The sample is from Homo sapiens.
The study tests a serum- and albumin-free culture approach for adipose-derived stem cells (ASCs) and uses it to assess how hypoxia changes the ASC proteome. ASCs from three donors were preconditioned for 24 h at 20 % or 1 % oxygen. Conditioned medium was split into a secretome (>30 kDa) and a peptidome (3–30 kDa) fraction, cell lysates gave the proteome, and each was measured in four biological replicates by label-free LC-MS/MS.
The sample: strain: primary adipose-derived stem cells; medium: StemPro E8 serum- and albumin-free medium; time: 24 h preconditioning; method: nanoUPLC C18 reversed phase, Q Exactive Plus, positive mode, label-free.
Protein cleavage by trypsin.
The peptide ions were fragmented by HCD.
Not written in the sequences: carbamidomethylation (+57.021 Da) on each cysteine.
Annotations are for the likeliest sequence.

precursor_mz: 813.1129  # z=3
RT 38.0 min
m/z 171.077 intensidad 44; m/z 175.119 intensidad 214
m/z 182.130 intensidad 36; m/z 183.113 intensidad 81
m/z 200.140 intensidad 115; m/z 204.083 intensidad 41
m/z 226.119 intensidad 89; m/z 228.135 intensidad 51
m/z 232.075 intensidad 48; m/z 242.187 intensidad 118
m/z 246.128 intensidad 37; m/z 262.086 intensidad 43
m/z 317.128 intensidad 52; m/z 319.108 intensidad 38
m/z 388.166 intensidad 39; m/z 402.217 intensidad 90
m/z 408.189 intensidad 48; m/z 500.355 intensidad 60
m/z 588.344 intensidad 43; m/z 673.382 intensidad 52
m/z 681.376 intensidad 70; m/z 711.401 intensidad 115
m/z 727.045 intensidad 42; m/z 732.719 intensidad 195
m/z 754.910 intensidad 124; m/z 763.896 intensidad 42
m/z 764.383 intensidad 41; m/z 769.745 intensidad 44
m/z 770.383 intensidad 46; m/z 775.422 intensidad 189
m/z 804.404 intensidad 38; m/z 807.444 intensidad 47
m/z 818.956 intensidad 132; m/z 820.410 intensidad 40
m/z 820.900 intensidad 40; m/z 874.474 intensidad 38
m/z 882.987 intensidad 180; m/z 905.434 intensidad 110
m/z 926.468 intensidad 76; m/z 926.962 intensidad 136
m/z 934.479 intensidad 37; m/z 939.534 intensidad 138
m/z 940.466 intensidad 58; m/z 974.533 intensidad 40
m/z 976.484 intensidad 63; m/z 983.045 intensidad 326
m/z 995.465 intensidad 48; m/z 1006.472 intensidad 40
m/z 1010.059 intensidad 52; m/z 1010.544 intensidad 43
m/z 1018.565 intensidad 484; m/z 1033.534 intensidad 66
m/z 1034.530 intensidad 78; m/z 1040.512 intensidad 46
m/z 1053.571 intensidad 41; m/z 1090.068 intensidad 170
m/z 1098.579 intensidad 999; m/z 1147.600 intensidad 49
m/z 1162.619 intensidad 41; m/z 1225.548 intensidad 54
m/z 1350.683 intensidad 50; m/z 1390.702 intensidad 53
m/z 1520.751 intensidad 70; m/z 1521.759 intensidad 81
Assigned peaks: 175.119 (y1), 200.140 (internal-KA), 232.075 (internal-CA), 242.187 (b2), 319.108 (internal-CAS), 402.217 (b3), 588.344 (y10^2), 681.376 (y12^2), 732.719 (y19^3), 754.910 (y13^2), 775.422 (y20^3), 807.444 (parent-NH3^3), 818.956 (y14^2), 874.474 (b15-NH3^2), 882.987 (b15^2), 939.534 (y16^2), 974.533 (y17-NH3^2), 983.045 (y17^2), 1010.059 (y18-NH3^2), 1018.565 (y18^2), 1090.068 (y19-NH3^2), 1098.579 (y19^2), 1162.619 (y20^2)
Peptide call: LKCASLQKFGERAFKAWAVAR, probability 0.99
Monoisotopic mass: 2436.3212 Da; Precursor error: -1.8 ppm; Backbone bonds with an ion: 11 of 20; Precursor neutral mass: 2436.317 Da; Order not fixed by the main ion series: L6-Q7, G10-E11, R12-K15, A16-A20